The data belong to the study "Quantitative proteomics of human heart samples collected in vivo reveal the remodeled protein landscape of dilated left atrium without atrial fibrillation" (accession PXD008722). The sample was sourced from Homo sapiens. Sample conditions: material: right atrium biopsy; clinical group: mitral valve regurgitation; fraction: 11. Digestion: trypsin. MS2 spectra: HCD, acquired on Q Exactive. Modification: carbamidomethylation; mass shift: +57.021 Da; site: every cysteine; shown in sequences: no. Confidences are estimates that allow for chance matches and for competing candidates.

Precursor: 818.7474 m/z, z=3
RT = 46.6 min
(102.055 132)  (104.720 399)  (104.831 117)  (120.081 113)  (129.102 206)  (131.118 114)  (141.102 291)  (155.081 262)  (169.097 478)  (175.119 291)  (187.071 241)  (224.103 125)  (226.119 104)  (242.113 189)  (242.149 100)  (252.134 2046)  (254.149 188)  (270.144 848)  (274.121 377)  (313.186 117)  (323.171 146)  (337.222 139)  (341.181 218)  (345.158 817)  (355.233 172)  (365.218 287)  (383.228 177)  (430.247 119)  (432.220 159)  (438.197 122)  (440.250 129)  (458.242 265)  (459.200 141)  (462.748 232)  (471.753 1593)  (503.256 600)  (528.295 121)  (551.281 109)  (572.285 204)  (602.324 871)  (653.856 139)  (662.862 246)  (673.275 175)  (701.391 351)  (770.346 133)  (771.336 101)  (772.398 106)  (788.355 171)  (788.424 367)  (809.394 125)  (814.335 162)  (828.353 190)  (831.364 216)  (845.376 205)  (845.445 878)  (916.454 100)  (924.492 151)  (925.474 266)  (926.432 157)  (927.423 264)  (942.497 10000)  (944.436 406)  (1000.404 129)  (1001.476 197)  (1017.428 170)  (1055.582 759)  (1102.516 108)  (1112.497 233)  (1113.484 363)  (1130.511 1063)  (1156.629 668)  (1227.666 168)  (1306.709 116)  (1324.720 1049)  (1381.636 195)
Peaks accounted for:
y1 +R	175.119
y3 +QE	432.220
y4 +A	503.256
y4^2	252.134
y5 +V	602.324
y6 +V	701.391
y7 +S	788.424
y8 +G	845.445
y9 +P	942.497
y9^2	471.753
y10 +L	1055.582
y10^2	528.295
y11 +T	1156.629
y12 +A	1227.666
y13 +P	1324.720
y13^2	662.862
b2 +IC	274.121
b3 +A	345.158
b4 +I	458.242
b5 +N	572.285
b7 +SE	788.355
b8 +G	845.376
b10 +VG	1001.476
b11 +E	1130.511
y9-18	924.492
y9-17	925.474
y9-18^2	462.748
y13-18	1306.709
y13-18^2	653.856
b7-18	770.346
b7-17	771.336
b8-17	828.353
b9-18	926.432
b9-17	927.423
b11-18	1112.497
b11-17	1113.484
b14-18	1381.636
a4	430.247
a11	1102.516
internal PA-28	141.102
internal PG	155.081
internal PA	169.097
internal EG	187.071
internal PGS-18	224.103
internal PGS	242.113
internal PAT	270.144
internal PGSV	341.181
internal PATL	383.228
internal PGSVV	440.250
internal CAIN	459.200
E immonium	102.055
Proposed peptide: ICAINSEGVGEPATLPGSVVAQER
Probability: 99%
Mods: only the fixed ones; Chemical formula: C103H172N30O37S; Theoretical neutral mass: 2453.2220 Da; Mass error: -0.7 ppm; Backbone bonds with an ion: 19 of 23; Protein match: Titin (TTN, Q8WZ42); Residues: 26005-26028; Measured neutral mass: 2453.220 Da